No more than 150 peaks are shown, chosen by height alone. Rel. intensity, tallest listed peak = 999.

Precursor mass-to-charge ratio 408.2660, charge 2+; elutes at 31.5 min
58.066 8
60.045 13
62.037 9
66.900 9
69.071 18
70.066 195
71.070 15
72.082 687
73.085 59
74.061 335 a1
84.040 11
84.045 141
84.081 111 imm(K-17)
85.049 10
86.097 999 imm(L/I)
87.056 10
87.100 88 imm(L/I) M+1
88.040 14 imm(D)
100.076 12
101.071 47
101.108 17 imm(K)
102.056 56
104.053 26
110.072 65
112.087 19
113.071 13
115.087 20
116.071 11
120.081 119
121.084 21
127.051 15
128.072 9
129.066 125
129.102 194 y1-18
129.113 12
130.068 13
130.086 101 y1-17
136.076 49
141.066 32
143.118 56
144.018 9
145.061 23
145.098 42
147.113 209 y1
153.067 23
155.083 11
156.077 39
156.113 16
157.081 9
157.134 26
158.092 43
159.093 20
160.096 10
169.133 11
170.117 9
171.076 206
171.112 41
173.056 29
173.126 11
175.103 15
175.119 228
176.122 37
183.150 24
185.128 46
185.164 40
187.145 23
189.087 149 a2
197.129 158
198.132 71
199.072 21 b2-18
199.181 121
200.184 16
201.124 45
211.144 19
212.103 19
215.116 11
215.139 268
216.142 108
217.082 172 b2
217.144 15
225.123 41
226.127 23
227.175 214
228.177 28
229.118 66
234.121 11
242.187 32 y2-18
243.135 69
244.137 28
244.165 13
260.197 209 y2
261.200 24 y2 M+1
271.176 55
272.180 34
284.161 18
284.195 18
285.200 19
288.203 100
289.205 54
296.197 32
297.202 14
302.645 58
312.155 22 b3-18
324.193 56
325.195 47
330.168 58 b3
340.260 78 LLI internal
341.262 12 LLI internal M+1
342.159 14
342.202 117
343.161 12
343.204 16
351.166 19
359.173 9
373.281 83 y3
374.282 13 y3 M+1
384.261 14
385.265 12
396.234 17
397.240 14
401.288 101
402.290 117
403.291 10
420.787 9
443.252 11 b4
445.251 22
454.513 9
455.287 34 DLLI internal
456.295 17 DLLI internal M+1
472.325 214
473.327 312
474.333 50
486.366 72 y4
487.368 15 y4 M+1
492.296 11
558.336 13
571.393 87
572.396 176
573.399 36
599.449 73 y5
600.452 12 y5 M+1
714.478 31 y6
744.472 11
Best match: TDLLILK
Posterior probability: 0.95
Formula: C38H70N8O11
Error: +1.3 ppm
Intensity explained: 34%
Cleavages seen: 6 of 6
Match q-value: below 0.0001
Precursor neutral mass: 814.517 Da
Another precursor seems to contribute: ELVALLR (2+), giving y1 175.119, b2 243.135, y2 288.203, b3 342.202, y3 401.288, y4 472.325, y5 571.393

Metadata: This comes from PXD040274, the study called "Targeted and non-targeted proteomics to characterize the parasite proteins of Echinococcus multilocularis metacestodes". The sample under study is from Echinococcus multilocularis. Protease used: trypsin. MS2 fragmentation method: HCD.